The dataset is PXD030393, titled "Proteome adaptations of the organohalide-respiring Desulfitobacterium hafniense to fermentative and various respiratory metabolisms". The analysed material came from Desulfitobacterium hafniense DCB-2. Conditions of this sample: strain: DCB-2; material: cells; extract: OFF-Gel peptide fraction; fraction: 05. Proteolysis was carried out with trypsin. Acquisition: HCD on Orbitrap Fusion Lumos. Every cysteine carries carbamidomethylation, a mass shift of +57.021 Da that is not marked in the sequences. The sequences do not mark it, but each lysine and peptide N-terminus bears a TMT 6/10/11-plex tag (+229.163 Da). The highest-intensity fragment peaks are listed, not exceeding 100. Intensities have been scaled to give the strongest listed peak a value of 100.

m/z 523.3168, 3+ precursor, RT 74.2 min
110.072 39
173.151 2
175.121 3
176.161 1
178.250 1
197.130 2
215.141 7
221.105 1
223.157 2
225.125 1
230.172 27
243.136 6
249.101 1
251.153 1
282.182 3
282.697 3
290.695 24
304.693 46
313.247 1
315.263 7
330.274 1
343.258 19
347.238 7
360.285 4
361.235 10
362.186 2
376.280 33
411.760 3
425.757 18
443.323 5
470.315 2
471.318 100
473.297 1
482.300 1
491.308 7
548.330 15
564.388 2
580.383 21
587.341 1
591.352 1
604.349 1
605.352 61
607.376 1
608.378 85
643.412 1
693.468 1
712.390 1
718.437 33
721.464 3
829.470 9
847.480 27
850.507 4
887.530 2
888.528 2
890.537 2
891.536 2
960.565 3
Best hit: IQHIELGGDK
Assignment confidence: firm
Modifications: only the fixed ones; Theoretical neutral mass: 1566.9135 Da; Mass error: +9.6 ppm; Intensity explained: 89%; Source protein: Ferredoxin (Dhaf_4322, B8FUQ7); Taxon: Desulfitobacterium hafniense
Annotated peaks: imm. H (110.072), internal IE-CO (215.141), internal HI-CO (223.157), internal IE-H2O (225.125), cleaved tag (230.172), internal IE (243.136), internal HI (251.153), b3++ (304.693), a1+ (315.263), b1+ (343.258), b4++ (361.235), y1+ (376.280), b5++ (425.757), a2+ (443.323), b2+ (471.318), y2-H2O+ (473.297), b6++ (482.300), y2+ (491.308), y3+ (548.330), a3+ (580.383), y4-H2O+ (587.341), b3-NH3+ (591.352), y4+ (605.352), b3+ (608.378), a4+ (693.468), y5+ (718.437), b4+ (721.464), y6-H2O+ (829.470), y6+ (847.480), b5+ (850.507), y7+ (960.565)